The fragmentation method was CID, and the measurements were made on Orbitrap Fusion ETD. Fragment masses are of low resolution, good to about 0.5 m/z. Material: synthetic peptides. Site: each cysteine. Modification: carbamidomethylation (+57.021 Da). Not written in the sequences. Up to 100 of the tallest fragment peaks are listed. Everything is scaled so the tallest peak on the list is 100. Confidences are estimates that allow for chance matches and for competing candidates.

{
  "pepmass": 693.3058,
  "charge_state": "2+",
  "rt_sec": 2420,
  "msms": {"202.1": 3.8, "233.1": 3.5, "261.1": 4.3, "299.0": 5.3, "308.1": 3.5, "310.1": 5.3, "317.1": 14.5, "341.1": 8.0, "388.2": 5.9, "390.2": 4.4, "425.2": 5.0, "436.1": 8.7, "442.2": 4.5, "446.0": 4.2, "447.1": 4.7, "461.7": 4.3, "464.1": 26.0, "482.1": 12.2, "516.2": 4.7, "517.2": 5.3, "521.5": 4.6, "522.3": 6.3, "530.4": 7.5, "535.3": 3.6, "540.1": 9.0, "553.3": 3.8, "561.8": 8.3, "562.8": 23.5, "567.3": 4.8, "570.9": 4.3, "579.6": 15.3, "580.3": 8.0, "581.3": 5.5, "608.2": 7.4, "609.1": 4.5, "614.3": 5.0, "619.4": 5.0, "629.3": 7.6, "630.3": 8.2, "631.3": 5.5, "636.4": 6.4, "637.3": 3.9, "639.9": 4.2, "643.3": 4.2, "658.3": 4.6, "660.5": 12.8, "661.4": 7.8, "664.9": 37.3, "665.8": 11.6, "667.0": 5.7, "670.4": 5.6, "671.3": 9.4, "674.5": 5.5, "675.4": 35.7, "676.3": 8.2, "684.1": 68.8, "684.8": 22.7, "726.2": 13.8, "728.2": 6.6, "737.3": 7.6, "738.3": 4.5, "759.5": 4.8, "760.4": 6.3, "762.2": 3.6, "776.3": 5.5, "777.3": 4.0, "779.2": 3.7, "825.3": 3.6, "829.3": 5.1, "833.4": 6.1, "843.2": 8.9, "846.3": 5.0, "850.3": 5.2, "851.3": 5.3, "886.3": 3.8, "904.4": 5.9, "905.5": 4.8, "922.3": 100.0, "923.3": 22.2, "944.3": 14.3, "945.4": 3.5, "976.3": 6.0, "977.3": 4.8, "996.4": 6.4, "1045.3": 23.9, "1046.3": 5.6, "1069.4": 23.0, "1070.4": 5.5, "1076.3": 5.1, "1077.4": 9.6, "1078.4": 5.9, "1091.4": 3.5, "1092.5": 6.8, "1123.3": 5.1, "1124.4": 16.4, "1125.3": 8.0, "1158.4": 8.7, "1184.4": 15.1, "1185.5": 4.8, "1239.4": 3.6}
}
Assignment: NSDFPVWDDYK (prob. 0.99)
Modifications: none; Precursor mass error: +2.5 ppm
Labelled peaks:
202.1  b2
299.0  b3-H2O
310.1  y2
317.1  b3
425.2  y3
436.1  a4
446.0  b4-H2O
447.1  b4-NH3
464.1  b4
540.1  y4
643.3  b6-NH3
684.1  precursor-H2O^2
726.2  y5
825.3  y6
829.3  b7-NH3
846.3  b7
904.4  y7-H2O
922.3  y7
923.3  y7 iso1
944.3  b8-NH3
945.4  b8-NH3 iso1
1069.4  y8
1070.4  y8 iso1
1076.3  b9
1184.4  y9
1185.5  y9 iso1
1239.4  b10